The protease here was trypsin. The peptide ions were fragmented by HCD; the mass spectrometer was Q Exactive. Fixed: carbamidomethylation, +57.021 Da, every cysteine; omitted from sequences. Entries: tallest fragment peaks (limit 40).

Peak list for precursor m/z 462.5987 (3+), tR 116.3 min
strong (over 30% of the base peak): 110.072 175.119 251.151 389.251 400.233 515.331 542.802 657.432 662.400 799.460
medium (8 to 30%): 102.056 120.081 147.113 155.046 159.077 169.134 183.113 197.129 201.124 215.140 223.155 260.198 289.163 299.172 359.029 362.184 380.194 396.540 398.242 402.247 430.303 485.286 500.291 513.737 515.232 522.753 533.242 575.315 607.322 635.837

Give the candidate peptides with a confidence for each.
VTCTAPVNIAVIK, confident

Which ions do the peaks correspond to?
147.113 y1
260.198 y2
430.303 y4
657.432 y6
201.124 b2
533.242 b5
183.113 b2-H2O
515.232 b5-H2O

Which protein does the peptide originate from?
Diphosphomevalonate decarboxylase (mvd, Q5U403, Danio rerio), residues 12 to 24 (other genes whose proteins hold it: 6).

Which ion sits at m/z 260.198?
m/z 260.198 is identified as y2, representing the last 2 residues (IK), charge 1+.